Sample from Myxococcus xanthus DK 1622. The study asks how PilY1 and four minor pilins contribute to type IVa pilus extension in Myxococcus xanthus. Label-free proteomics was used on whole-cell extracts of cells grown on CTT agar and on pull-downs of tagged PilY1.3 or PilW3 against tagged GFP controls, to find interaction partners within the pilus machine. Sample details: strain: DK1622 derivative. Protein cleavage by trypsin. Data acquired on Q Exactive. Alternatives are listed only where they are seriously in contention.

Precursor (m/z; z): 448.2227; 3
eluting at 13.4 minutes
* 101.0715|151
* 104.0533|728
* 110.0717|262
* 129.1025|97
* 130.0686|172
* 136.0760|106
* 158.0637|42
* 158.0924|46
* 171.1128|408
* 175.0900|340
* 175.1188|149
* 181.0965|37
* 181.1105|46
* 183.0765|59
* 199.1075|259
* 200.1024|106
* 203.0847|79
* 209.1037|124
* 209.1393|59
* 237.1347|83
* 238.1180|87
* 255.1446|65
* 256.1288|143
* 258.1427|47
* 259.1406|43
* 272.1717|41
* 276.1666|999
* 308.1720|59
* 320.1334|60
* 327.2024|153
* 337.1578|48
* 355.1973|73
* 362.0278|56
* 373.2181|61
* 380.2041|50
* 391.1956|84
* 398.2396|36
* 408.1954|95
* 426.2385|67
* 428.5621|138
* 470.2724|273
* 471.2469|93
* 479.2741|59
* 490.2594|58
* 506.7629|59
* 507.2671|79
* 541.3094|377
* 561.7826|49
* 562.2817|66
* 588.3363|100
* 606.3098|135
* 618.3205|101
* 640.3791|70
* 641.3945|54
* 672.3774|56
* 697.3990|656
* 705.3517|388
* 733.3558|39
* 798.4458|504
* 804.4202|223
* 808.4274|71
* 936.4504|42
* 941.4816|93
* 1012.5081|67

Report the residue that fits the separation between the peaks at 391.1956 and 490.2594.
The gap equals 99.0638 and corresponds to valine (V), which has a residue mass of 99.0684.

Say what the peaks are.
276.17 y2, 104.05 imm. M, 705.35 y6, 175.09 a2, 110.07 imm. H, 804.42 y7, 101.07 imm. Q, 175.12 y1, 606.31 y11²⁺, 209.10 internal AH, 200.10 internal AQ, 618.32 y5, 408.20 internal AQAH, 471.25 y8²⁺, 941.48 y8, 391.20 y3, 237.13 internal HV, 203.08 b2, 1012.51 y9, 562.28 y10-NH3²⁺, 209.14 internal HV-CO, 506.76 y9²⁺, 308.17 internal AHV, 490.26 y4, 561.78 y10-H2O²⁺, 158.09 y1-NH3, 259.14 y2-NH3

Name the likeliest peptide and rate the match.
* MAQAHVSQVDTR | very strong, 99%

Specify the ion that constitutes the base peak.
The ion y2 gives the peak at m/z 276.1666; it corresponds to the last 2 residues (TR), charge 1+.